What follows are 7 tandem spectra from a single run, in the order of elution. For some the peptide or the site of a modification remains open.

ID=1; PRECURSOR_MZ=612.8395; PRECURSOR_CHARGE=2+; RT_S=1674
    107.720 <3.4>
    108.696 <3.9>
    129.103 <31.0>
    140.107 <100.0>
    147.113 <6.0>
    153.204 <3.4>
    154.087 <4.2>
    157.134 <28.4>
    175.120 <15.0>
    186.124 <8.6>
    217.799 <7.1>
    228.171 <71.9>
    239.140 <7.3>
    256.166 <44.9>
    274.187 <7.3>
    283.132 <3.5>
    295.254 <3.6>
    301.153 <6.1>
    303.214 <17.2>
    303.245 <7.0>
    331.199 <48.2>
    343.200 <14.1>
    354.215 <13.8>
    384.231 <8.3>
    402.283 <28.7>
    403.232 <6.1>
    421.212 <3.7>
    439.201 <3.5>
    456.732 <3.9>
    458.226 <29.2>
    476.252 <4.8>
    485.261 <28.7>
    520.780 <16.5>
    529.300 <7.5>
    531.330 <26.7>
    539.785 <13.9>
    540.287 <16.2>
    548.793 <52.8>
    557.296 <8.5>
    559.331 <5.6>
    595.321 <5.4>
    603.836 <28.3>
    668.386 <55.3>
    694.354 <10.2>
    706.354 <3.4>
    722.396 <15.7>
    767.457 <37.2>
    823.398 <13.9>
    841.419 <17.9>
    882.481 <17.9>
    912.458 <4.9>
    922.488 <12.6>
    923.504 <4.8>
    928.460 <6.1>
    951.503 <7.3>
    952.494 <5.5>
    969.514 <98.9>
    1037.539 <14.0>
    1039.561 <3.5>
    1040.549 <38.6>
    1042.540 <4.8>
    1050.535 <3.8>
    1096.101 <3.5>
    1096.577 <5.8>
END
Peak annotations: y1 +K (147.113) | y2 +R (303.214) | y3 +V (402.283) | y4 +E (531.330) | y5 +H (668.386) | y6 +V (767.457) | y6^2 (384.231) | y7 +D (882.481) | y8 +S (969.514) | y8^2 (485.261) | y9 +A (1040.549) | y9^2 (520.780) | b2 +K[+56.0262]A (256.166) | b3 +S (343.200) | b4 +D (458.226) | b5 +V (557.296) | b6 +H (694.354) | b7 +E (823.398) | b9^2 +VR (539.785) | y1-H2O (129.103) | y8-H2O (951.503) | y8-NH3 (952.494) | y8-H2O^2 (476.252) | b2-NH3 (239.140) | a1 (157.134) | a2 (228.171) | a5 (529.300) | p-H2O^2 (603.836) | b9^2+i (540.287)
Best hit: K[+56.0262]ASDVHEVRK, fair; or [+56.0262]-KASDVHEVRK, speculative
The fragments leave the site open.
Observed mass: 1223.664 Da

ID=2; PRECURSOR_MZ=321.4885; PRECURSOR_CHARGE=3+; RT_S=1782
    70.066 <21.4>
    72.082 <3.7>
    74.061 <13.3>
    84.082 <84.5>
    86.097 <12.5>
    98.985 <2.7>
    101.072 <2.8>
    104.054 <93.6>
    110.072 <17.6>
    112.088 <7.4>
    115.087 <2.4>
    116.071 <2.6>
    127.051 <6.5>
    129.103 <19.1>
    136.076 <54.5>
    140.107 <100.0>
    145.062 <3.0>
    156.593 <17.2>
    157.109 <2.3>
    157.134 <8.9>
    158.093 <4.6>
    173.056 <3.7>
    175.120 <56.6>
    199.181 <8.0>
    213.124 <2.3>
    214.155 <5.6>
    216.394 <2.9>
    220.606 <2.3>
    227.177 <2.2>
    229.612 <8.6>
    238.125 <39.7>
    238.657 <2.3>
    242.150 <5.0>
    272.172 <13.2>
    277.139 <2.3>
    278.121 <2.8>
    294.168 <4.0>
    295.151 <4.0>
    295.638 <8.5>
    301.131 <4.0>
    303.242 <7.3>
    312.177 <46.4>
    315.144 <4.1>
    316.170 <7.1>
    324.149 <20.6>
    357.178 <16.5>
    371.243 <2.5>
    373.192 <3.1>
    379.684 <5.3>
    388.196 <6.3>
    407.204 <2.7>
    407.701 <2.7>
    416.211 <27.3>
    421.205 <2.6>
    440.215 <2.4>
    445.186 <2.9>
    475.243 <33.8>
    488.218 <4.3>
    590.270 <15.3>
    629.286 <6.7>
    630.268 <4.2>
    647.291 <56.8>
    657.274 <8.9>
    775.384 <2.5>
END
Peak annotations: y1 +R (175.120) | y2 +H (312.177) | y2^2 (156.593) | y3 +Y (475.243) | y3^2 (238.125) | y4 +D (590.270) | y4^2 (295.638) | y5 +G (647.291) | y5^2 (324.149) | y6^2 +K[+56.0262] (416.211) | b2 +MK[+56.0262] (316.170) | b3 +G (373.192) | b4 +D (488.218) | y1-H2O (157.109) | y1-NH3 (158.093) | y2-H2O (294.168) | y2-NH3 (295.151) | y3-NH3^2 (229.612) | y5-H2O (629.286) | y5-NH3 (630.268) | y5-H2O^2 (315.144) | y6-H2O^2 (407.204) | y6-NH3^2 (407.701) | int GD-CO (145.062) | int GD (173.056) | int K[+56.0262]G-CO (214.155) | int K[+56.0262]G (242.150) | int YH (301.131) | int K[+56.0262]GD (357.178) | M immonium (104.054) | H immonium (110.072) | R-NH3 immonium (112.088) | Y immonium (136.076)
Best hit: MK[+56.0262]GDYHR, good
Chemical formula: C41H63N13O12S
Theoretical neutral mass: 961.4440 Da
Observed mass: 961.444 Da

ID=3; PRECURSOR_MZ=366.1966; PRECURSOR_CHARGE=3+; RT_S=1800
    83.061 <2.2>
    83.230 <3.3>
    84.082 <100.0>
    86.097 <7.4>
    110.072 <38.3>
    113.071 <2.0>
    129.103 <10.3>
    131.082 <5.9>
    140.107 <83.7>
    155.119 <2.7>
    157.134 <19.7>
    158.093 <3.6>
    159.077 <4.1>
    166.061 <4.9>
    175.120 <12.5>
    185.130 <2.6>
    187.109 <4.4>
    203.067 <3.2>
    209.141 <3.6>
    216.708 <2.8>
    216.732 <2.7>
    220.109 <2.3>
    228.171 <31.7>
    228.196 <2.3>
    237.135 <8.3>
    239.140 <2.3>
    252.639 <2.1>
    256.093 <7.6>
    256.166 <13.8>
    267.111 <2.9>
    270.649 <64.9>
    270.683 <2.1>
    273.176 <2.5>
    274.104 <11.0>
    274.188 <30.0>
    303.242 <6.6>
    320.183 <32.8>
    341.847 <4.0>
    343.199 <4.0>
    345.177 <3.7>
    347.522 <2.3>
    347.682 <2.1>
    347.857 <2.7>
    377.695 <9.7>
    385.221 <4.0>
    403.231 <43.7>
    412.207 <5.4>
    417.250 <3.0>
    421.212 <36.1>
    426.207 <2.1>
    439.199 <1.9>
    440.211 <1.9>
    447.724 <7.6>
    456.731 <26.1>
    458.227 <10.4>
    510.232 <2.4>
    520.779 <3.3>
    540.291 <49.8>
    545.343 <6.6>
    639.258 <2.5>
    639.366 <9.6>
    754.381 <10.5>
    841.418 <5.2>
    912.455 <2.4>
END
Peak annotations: y1 +R (175.120) | y2 +V (274.188) | y3 +E (403.231) | y4 +H (540.291) | y4^2 (270.649) | y5^2 +V (320.183) | y6 +D (754.381) | y6^2 (377.695) | y7 +S (841.418) | y7^2 (421.212) | y8 +A (912.455) | y8^2 (456.731) | b2 +K[+56.0262]A (256.166) | b3 +S (343.199) | b4 +D (458.227) | b6^2 +VH (347.682) | y1-NH3 (158.093) | y3-H2O (385.221) | y8-H2O^2 (447.724) | b2-NH3 (239.140) | b4-H2O (440.211) | a1 (157.134) | a2 (228.171) | int AS-CO (131.082) | int AS (159.077) | int SD (203.067) | int VH-CO (209.141) | int VH (237.135) | int ASD-H2O (256.093) | int HE (267.111) | int ASD (274.104) | H immonium (110.072)
Best hit: K[+56.0262]ASDVHEVR, fair; or [+56.0262]-KASDVHEVR, speculative
The fragments leave the site open.
Observed mass: 1095.568 Da

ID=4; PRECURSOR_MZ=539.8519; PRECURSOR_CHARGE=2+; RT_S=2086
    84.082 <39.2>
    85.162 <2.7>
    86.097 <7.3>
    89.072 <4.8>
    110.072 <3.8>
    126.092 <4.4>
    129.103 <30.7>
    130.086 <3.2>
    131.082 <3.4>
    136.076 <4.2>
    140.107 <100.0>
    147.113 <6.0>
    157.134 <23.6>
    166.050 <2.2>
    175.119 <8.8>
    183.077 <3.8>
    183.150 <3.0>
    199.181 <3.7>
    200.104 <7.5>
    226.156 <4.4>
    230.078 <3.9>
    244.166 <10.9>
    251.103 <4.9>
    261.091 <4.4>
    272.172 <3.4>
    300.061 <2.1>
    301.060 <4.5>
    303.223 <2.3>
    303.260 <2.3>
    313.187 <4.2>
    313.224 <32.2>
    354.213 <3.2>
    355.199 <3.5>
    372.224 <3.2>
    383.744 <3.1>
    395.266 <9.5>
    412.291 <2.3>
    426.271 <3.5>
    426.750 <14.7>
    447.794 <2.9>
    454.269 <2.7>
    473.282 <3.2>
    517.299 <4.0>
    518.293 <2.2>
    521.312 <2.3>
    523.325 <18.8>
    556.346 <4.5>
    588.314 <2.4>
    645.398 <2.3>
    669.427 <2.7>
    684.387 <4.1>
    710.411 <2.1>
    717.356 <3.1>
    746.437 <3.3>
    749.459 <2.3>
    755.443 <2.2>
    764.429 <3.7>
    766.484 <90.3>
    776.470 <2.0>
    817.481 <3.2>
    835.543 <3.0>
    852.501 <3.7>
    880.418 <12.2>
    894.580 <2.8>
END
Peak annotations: y1 +K (147.113) | y2 +P (244.166) | y3 +Q (372.224) | y4 +K[+56.0262] (556.346) | y5 +L (669.427) | y6 +P (766.484) | y6^2 (383.744) | y7 +K (894.580) | y7^2 (447.794) | b2 +K[+56.0262]K (313.224) | b6 (835.543) | y1-H2O (129.103) | y1-NH3 (130.086) | y2-H2O (226.156) | y3-H2O (354.213) | y3-NH3 (355.199) | y6-NH3 (749.459) | a1 (157.134) | int PLK[+56.0262] (395.266) | int LK[+56.0262]Q (426.271) | int PLK[+56.0262]Q (523.325) | K-NH3 immonium (84.082) | L/I immonium (86.097)
Best hit: K[+56.0262]KPLK[+56.0262]QPK, good
Chemical formula: C51H91N13O12
Theoretical neutral mass: 1077.6910 Da
Observed mass: 1077.689 Da

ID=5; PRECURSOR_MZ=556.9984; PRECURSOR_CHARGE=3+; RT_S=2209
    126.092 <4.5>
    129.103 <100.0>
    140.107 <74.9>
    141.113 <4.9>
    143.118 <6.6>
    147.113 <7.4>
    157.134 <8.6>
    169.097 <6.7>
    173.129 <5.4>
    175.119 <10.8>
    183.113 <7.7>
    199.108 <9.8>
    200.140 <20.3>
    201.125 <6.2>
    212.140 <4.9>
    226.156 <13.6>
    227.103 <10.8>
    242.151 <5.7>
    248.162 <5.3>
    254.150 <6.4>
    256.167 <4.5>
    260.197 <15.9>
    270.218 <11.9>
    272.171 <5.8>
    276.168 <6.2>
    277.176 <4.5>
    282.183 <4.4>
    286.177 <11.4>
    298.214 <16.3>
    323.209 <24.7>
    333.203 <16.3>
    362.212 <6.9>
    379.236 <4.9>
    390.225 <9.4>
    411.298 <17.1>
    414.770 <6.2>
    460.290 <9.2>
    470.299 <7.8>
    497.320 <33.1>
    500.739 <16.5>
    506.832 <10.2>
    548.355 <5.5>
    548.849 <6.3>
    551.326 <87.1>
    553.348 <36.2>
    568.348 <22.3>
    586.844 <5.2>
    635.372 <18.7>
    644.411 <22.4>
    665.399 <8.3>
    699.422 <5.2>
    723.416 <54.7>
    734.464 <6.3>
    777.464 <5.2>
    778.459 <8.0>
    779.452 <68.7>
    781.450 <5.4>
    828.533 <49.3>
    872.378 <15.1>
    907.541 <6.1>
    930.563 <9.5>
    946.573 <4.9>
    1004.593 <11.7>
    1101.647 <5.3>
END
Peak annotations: y1 +R (175.119) | y2 +P (272.171) | y4 +PK[+56.0262] (553.348) | y4^2 (277.176) | y6 +PE (779.452) | y6^2 (390.225) | y7 +K (907.541) | y8 +P (1004.593) | y9 +P (1101.647) | y9^2 (551.326) | y10^2 +A (586.844) | y11^2 +P (635.372) | y14^2 +SAK (778.459) | b2 +LS (201.125) | b6 (568.348) | b7 +P (665.399) | b7^2 (333.203) | b13^2 (699.422) | b2-H2O (183.113) | b3-H2O (254.150) | b6-NH3^2 (276.168) | a2 (173.129) | int PPK (323.209) | int PK[+56.0262]P (379.236)
Best hit: LSAKPAPPKPEPK[+56.0262]PR, fair; or LSAKPAPPK[+56.0262]PEPKPR, speculative
The fragments leave the site open.
Observed mass: 1667.973 Da

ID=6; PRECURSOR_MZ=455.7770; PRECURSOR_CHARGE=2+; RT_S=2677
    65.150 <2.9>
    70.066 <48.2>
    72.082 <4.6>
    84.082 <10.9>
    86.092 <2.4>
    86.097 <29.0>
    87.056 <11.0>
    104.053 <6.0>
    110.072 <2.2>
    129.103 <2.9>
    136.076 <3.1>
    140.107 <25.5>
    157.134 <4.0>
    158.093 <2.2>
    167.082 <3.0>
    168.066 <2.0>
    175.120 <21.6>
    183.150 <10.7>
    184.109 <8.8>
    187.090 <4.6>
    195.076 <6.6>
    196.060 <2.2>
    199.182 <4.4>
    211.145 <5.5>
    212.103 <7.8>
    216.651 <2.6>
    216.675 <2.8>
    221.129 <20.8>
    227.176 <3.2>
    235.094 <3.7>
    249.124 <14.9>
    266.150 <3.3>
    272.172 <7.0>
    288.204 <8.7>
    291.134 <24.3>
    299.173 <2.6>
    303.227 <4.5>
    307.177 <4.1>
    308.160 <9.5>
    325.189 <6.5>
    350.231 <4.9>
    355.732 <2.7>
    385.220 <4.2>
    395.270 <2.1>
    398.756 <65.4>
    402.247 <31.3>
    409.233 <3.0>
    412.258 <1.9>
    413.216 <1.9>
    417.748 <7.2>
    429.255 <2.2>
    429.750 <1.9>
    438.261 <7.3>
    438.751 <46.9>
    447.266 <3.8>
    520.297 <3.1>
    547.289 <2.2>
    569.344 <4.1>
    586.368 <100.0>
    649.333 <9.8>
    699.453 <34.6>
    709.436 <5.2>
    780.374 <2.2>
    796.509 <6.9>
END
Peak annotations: y1 +R (175.120) | y2 +L (288.204) | y3 +N (402.247) | y4 +K[+56.0262] (586.368) | y5 +L (699.453) | y5^2 (350.231) | y6 +P (796.509) | y6^2 (398.756) | b2 +NP (212.103) | b3 +L (325.189) | y1-NH3 (158.093) | y3-NH3 (385.220) | y4-NH3 (569.344) | b2-NH3 (195.076) | b3-H2O (307.177) | b3-NH3 (308.160) | a1 (87.056) | a2 (184.109) | p-NH3^2 (447.266) | int PL-CO (183.150) | int PL (211.145) | int K[+56.0262]N (299.173) | int LK[+56.0262]N (412.258) | P immonium (70.066) | L/I immonium (86.097)
Best hit: NPLK[+56.0262]NLR, good
Chemical formula: C40H71N13O11
Theoretical neutral mass: 909.5396 Da
Observed mass: 909.539 Da

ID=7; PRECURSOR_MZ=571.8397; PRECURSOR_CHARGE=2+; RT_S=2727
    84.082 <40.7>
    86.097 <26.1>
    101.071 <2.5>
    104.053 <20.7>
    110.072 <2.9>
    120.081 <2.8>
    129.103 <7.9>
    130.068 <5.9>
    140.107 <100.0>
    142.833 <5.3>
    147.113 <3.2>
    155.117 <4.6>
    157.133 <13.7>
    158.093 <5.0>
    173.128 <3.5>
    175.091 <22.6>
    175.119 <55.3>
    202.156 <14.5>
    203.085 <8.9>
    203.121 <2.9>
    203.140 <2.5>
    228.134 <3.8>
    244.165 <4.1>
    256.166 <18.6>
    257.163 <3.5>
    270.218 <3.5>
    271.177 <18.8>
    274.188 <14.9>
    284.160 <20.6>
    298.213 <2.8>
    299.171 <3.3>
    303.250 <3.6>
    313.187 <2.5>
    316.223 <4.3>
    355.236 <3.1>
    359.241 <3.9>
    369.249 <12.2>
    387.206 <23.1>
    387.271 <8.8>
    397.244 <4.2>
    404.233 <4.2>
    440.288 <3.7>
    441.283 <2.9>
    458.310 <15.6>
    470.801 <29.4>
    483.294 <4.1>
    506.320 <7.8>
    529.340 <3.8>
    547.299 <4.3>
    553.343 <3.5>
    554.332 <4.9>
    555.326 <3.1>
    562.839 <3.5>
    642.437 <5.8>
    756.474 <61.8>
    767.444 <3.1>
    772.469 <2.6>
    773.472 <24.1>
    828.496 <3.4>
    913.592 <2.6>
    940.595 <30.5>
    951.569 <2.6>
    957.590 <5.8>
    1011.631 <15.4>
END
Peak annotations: y1 +R (175.119) | y2 +V (274.188) | y3 +I (387.271) | y4 +A (458.310) | y6 +K[+56.0262]N (756.474) | y7 +K[+56.0262] (940.595) | y7^2 (470.801) | y8 +A (1011.631) | y8^2 (506.320) | b2 +MA (203.085) | b3 +K[+56.0262] (387.206) | y1-NH3 (158.093) | y2-NH3 (257.163) | y4-NH3 (441.283) | y5-NH3 (555.326) | a2 (175.091) | p-H2O^2 (562.839) | int AK[+56.0262] (256.166) | int K[+56.0262]N-CO (271.177) | int K[+56.0262]N (299.171) | int K[+56.0262]K[+56.0262] (369.249) | int AK[+56.0262]K[+56.0262] (440.288) | int K[+56.0262]K[+56.0262]N (483.294) | int AK[+56.0262]K[+56.0262]N (554.332) | L/I immonium (86.097) | M immonium (104.053)
Best hit: MAK[+56.0262]K[+56.0262]NAIVR, good
Chemical formula: C50H91N15O13S
Theoretical neutral mass: 1141.6641 Da
Observed mass: 1141.665 Da

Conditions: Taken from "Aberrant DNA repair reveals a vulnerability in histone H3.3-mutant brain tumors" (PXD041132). The sample originates from Homo sapiens. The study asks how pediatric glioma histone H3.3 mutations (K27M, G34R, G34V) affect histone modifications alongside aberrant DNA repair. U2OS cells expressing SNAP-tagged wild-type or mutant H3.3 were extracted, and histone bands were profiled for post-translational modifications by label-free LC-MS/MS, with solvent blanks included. Total extracts run on SDS-PAGE; histone and SNAP-H3.3 bands excised, propionylated, trypsin digested, C8 StageTip cleaned; C18 nanoLC 50-min gradient, Q Exactive HF DDA top10. Experimental condition: strain: U2OS; material: cells (histone gel bands from total extract). The sample was digested using trypsin. Instrument and fragmentation method: Q Exactive HF, HCD.